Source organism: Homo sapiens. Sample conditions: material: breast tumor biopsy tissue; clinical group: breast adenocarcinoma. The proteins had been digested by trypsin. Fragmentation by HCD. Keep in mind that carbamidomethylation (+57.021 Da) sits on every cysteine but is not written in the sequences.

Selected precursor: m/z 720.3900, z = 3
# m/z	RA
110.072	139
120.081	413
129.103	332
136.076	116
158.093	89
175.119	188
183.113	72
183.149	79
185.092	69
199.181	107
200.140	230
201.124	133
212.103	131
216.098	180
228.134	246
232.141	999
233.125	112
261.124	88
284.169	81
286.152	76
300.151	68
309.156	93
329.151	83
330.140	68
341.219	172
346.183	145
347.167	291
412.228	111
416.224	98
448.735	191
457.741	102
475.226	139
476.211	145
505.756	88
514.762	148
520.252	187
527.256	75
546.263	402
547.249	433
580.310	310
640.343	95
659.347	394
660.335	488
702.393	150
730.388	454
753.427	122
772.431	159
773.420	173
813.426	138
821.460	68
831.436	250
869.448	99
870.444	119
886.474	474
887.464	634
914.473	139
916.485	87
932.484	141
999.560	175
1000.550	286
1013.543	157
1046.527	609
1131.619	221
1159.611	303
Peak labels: 232.141 y2+ | 887.464 y8+ | 1046.527 b9+ | 660.335 y6+ | 730.388 b6+ | 547.249 y5+ | 120.081 immonium F | 580.310 b10++ | 1159.611 b10+ | 347.167 y3+ | 1000.550 y9+ | 831.436 b7+ | 228.134 internal-NL | 200.140 internal-NL-CO | 1131.619 a10+ | 175.119 y1+ | 520.252 b4+ | 216.098 internal-TN | 773.420 y7+ | 341.219 internal-NLI | 702.393 a6+ | 514.762 b9-H2O++ | 476.211 y4+ | 932.484 b8+ | 914.473 b8-H2O+ | 813.426 b7-H2O+ | 457.741 b8-H2O++ | 869.448 y8-H2O+ | 416.224 b7++ | 309.156 b5++ | 158.093 y1-NH3+ | 286.152 b2+ | 185.092 internal-SP | 330.140 y3-NH3+ | 300.151 b5-H2O++
Candidate: ERFSPLTTNLINLLAEN[+0.9840]GR, more likely than not; ERFSPLTTNLINLLAENGR selected as M+1, less likely
Species: Homo sapiens